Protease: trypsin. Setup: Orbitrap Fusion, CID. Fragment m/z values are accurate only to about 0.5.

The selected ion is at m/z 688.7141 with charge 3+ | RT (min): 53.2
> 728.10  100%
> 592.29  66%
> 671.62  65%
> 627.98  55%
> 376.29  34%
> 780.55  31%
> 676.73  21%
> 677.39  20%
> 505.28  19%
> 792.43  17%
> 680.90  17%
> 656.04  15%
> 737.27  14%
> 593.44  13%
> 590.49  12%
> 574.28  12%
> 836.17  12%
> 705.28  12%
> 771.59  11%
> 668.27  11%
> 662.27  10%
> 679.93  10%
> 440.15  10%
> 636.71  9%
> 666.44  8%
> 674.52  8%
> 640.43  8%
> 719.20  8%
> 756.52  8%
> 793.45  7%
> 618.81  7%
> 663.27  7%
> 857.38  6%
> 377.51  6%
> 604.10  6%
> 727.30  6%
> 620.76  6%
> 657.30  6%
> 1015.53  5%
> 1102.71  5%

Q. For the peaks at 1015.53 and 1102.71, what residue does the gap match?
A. The separation is 87.18, consistent with serine (S) at residue mass 87.03.

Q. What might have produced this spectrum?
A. [TMT6plex]-GVEVGADTGSK[Acetyl]SISEK[TMT6plex]
Est. probability: 99%

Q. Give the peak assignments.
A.
| m/z | ion |
|---|---|
| 376.29 | y1+ |
| 505.28 | y2+ |
| 574.28 | y3-H2O+ |
| 592.29 | y3+ |
| 593.44 | y3+ isotope |
| 627.98 | b11-H2O++ |
| 636.71 | b11++ |
| 662.27 | y10++ |
| 705.28 | y4+ |
| 728.10 | b13-H2O++ |
| 737.27 | b13++ |
| 771.59 | b14-H2O++ |
| 780.55 | b14++ |
| 792.43 | y5+ |
| 793.45 | y5+ isotope |
| 857.38 | b7+ |
| 1015.53 | b9+ |
| 1102.71 | b10+ |